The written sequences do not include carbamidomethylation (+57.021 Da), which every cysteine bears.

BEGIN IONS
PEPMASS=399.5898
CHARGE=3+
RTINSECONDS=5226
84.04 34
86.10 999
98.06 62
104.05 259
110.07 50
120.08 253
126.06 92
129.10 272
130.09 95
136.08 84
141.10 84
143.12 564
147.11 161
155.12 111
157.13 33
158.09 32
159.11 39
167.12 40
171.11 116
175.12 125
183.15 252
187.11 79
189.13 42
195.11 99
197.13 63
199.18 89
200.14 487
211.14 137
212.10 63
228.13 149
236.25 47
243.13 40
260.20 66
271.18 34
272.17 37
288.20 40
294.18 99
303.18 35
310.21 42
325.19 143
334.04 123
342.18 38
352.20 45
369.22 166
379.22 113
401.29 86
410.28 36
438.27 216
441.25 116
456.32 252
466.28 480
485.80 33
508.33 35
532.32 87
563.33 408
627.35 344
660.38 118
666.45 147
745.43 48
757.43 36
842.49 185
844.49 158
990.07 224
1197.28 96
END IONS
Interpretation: LLKPGGVMLLR (0.99)
Error: +0.1 ppm
Matched intensity: 23%
Backbone bonds with an ion: 7 of 10
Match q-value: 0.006
From protein: tRNA N(3)-cytidine methyltransferase (Mettl2, A6HJX3)
Residues: 279-289
Ions assigned: y1 at 175.12 | y2 at 288.20 | y3 at 401.29 | y4 at 532.32 | y7 at 745.43 | y8 at 842.49 | y9^2 at 485.80 | y1-17 at 158.09 | y2-17 at 271.18 | a2 at 199.18 | int. PGG at 212.10 | imm(L/I) at 86.10 | imm(M) at 104.05
Apparently also in the isolation window: NLPLPPPPPPR (3+), giving b2 at 228.13 | b3 at 325.19 | y3 at 369.22 | b4 at 438.27 | y4 at 466.28 | y5 at 563.33 | y6 at 660.38 | y7 at 757.43

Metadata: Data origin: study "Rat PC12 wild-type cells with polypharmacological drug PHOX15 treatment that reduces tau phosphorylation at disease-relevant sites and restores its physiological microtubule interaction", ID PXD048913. Sample: Rattus norvegicus. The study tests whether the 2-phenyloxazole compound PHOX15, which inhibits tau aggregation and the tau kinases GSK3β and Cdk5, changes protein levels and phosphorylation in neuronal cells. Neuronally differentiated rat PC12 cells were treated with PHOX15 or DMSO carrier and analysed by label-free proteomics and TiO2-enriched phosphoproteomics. Digestion protease: trypsin. The instrument used was Q Exactive.